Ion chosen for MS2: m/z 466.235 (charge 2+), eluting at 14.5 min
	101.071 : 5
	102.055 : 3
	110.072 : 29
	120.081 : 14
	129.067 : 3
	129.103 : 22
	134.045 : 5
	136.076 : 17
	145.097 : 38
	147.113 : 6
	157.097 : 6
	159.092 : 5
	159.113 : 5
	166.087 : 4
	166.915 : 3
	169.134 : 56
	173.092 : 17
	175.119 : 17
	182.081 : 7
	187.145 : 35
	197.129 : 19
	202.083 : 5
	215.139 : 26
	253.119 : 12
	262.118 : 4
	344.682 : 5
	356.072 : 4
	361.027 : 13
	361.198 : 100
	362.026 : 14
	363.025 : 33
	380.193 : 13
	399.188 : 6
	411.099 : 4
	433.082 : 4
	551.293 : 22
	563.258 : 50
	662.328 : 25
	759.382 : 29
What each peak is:
175.12	y1
361.20	y2
563.26	y4
662.33	y5
759.38	y6
380.19	y6(2+)
173.09	b2
145.10	a2
169.13	int. PV-CO
197.13	int. PV
399.19	int. PVSD
159.09	W immonium
Suggested sequence: TAPVSDWR (99%)
Modified residues: none | Chemical formula: C41H62N12O13 | Monoisotopic mass: 930.4559 Da | Explained intensity: 55% | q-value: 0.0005 | Neutral mass: 930.455 Da | Termini: one end was not made by the enzyme

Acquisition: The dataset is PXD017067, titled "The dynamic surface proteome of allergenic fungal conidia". enzyme=trypsin. Instrument | Q Exactive.